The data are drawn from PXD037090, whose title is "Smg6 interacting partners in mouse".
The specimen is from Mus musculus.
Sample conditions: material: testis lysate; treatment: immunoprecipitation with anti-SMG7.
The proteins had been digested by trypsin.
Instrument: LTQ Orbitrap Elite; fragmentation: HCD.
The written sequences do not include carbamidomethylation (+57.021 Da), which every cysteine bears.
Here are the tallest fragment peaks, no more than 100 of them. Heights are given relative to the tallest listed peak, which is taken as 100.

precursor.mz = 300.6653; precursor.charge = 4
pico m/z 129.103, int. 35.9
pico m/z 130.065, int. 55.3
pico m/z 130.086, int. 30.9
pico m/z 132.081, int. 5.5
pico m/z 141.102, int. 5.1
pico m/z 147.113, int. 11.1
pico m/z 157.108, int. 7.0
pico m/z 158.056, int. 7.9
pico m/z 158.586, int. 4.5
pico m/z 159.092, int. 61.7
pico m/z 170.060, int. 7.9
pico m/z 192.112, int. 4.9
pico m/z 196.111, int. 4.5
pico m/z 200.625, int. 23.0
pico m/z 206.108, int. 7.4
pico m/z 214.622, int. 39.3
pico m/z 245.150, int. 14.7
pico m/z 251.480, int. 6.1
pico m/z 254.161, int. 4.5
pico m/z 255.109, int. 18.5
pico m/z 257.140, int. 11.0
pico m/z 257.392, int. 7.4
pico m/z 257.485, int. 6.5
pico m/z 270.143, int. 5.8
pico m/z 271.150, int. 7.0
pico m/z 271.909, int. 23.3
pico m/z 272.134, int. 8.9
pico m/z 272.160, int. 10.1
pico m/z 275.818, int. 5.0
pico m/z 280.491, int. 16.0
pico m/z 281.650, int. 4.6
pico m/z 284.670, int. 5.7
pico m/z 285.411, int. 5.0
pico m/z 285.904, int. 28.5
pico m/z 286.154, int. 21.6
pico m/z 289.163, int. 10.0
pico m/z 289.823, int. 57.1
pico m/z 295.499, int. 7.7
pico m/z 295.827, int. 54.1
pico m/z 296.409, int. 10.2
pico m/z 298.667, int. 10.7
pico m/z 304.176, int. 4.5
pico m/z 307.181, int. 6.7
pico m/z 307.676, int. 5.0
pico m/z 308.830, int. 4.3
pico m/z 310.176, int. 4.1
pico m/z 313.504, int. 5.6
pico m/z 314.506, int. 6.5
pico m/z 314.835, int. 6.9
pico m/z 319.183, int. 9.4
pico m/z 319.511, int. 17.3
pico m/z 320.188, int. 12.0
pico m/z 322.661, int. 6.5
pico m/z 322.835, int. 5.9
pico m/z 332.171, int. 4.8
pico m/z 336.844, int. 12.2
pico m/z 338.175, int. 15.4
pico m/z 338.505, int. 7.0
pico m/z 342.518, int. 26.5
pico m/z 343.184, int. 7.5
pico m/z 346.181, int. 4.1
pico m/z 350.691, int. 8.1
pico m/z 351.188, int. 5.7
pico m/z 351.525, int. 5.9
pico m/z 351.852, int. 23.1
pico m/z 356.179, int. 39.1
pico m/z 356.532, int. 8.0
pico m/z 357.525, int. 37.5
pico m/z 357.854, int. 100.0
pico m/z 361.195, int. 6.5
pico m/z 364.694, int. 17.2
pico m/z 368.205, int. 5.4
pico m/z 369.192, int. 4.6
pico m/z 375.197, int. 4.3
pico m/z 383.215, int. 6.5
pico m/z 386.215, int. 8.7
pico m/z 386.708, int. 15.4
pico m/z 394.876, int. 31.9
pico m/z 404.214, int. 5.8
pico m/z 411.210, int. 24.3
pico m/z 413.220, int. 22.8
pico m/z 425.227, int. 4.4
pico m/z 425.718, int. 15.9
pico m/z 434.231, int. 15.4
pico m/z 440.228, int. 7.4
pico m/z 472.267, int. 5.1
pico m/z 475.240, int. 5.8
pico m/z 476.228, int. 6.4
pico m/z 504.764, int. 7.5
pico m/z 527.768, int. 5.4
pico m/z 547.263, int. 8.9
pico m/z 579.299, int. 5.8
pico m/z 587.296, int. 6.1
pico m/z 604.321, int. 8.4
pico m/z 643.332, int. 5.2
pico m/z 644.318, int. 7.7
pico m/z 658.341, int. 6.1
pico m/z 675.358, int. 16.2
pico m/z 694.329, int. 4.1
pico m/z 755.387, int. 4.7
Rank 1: DRRPADRWK
Confidence: 0.99
Elemental formula: C51H82N20O14; Matched intensity: 40%; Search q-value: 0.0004; Protein: Nonsense-mediated mRNA decay factor SMG7 (Smg7, Q5RJH6); Organism: Mus musculus; Neutral mass: 1198.632 Da
Ions assigned:
| m/z | ion |
|---|---|
| 129.103 | y(1)-H2O |
| 130.086 | y(1)-NH3 |
| 147.113 | y(1) |
| 158.586 | y(2)-NH3^2+ |
| 159.092 | imm. W |
| 206.108 | b(3)-NH3^2+ |
| 214.622 | b(3)^2+ |
| 245.150 | y(3)^2+ |
| 255.109 | b(2)-NH3 |
| 271.909 | y(8)^4+ |
| 272.134 | b(2) |
| 272.160 | y(8)^4+ M+1 |
| 289.823 | b(7)^3+ |
| 296.409 | p-NH3^4+ |
| 298.667 | b(5)^2+ |
| 310.176 | y(7)^3+ |
| 351.852 | b(8)^3+ |
| 356.179 | b(6)^2+ |
| 386.708 | y(6)^2+ |
| 411.210 | b(3)-NH3 |
| 425.227 | b(7)-H2O^2+ |
| 425.718 | b(7)-NH3^2+ |
| 434.231 | b(7)^2+ |
| 440.228 | RPAD internal |
| 472.267 | y(3)-NH3 |
| 579.299 | b(5)-NH3 |
| 587.296 | y(4)-NH3 |
| 604.321 | y(4) |
| 675.358 | y(5) |
| 694.329 | b(6)-NH3 |
| 755.387 | y(6)-NH3 |